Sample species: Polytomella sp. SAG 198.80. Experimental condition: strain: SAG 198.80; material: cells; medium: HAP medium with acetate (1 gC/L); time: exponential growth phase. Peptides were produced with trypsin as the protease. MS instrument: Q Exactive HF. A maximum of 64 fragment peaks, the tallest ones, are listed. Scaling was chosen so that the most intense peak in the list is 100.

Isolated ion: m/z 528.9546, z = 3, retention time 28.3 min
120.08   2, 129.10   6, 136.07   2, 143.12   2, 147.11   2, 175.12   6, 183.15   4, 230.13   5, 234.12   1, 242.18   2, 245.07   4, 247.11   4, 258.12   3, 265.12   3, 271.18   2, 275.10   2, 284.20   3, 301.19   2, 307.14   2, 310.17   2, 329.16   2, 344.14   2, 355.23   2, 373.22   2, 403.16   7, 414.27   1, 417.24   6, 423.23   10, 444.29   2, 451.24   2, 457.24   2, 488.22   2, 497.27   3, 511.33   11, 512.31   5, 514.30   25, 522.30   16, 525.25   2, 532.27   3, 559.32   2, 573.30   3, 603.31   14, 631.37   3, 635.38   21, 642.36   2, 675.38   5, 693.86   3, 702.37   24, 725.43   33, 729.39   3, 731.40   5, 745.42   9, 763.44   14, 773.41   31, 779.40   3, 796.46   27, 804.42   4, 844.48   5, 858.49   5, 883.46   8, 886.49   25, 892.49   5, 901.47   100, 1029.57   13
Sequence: VVDELKPEFNLGPK (prob. 99%)
Modifications: none
Formula: C73H117N17O22
Intensity explained: 31%
Backbone bonds with an ion: 8 of 13
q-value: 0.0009
Precursor neutral mass: 1583.842 Da
Fragment annotation: 901.47 = y8, 763.44 = b7-H2O, 1029.57 = y9, 883.46 = y8-H2O, 129.10 = y1-H2O, 675.38 = y6, 804.42 = y7, 693.86 = y12 2+, 301.19 = y3, 451.24 = y8 2+, 344.14 = internal-VDE, 147.11 = y1, 120.08 = imm. F, 414.27 = y4